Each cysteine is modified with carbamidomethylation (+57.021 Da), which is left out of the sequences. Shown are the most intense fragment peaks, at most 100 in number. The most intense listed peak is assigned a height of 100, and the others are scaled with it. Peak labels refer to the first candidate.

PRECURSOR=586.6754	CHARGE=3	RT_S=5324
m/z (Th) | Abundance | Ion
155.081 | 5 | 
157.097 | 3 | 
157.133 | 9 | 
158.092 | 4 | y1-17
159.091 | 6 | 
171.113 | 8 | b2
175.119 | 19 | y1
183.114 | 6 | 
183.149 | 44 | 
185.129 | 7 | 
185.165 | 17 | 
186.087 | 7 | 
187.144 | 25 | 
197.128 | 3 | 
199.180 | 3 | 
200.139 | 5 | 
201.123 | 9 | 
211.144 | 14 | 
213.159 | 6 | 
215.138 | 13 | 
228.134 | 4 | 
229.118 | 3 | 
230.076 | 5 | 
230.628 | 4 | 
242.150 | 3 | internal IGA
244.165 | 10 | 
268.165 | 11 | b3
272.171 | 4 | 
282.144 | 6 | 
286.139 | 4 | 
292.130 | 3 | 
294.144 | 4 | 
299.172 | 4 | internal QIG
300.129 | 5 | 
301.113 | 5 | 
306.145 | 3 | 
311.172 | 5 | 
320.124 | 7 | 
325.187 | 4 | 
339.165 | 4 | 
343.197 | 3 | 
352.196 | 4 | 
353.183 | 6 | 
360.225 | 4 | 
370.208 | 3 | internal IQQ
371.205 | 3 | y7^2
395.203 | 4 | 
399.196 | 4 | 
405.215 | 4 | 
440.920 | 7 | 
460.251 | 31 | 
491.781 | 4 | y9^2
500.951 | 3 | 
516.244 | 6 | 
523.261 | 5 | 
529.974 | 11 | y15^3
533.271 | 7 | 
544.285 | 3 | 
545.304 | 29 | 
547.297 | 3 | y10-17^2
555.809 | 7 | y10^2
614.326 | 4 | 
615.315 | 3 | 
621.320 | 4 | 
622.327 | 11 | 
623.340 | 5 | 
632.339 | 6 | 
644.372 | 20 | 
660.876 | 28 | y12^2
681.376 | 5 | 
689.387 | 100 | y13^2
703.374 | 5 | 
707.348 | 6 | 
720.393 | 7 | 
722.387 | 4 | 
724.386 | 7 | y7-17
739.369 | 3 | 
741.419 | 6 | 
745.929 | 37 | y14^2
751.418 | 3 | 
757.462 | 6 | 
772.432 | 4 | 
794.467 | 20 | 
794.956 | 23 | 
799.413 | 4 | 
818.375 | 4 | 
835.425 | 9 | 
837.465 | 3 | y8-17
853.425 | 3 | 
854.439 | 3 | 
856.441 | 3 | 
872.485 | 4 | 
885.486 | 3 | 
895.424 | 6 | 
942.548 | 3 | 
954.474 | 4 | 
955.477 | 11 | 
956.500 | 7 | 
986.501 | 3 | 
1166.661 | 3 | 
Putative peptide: GLPLGPIQQIGAAPNRR
Estimated probability: 0.99
Modified residues: none
Elemental formula: C77H132N26O21
Precursor error: -0.9 ppm
Explained intensity: 30%
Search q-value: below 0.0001
Precursor neutral mass: 1757.004 Da
Residues whose order the peaks leave open: G1-L2, P6-I7, Q9-I10, G11-R16

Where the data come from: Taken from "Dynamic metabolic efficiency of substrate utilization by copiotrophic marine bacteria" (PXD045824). The study's record names Alteromonas macleodii and Ruegeria pomeroyi DSS-3. Experimental condition: strain: DSS-3; material: cells; medium: acetate. Digestion of the proteins employed trypsin. Measurements were performed with Orbitrap Fusion as the instrument.